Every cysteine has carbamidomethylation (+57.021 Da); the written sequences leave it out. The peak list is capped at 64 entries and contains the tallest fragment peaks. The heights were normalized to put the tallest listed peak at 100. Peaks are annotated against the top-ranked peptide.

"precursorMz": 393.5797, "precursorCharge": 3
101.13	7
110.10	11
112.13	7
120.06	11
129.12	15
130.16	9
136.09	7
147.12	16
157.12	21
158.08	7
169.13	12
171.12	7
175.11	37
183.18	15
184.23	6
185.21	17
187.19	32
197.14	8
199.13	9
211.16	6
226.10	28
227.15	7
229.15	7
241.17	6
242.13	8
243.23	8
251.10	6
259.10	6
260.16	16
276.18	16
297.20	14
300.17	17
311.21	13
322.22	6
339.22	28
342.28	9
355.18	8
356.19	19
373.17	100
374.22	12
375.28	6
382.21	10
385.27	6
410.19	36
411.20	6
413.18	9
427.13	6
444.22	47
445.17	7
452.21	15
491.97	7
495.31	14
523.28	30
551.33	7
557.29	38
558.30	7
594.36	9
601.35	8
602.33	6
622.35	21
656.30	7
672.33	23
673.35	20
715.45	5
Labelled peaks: 373.17: y3, 444.22: y4, 557.29: y5, 175.11: y1, 410.19: b4, 187.19: y3^2, 523.28: b5, 622.35: b6, 157.12: y1-H2O, 356.19: y3-NH3, 276.18: y2, 452.21: b9^2, 297.20: b3, 374.22: y3 M+1, 169.13: b2, 382.21: a4, 355.18: y3-H2O, 656.30: y6, 445.17: y4 M+1, 558.30: y5 M+1, 385.27: y7^2, 259.10: y2-NH3, 411.20: b4 M+1
Leading candidate: APQILVLAPTR (confidence 99%)
Elemental formula: C54H95N15O14
Monoisotopic mass: 1177.7183 Da
Precursor mass error: -0.9 ppm
Bond coverage: 9 of 10
Observed mass: 1177.717 Da
Order taken from the database: A1-P2

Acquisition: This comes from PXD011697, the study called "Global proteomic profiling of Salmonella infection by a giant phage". The sample is from Salmonella phage SPN3US. Sample conditions: material: cells; medium: M9CA medium with glucose. Peptides were produced with trypsin as the protease. The mass spectrometer used for acquisition was Orbitrap Fusion Lumos. Fragment tolerance: 0.5 m/z.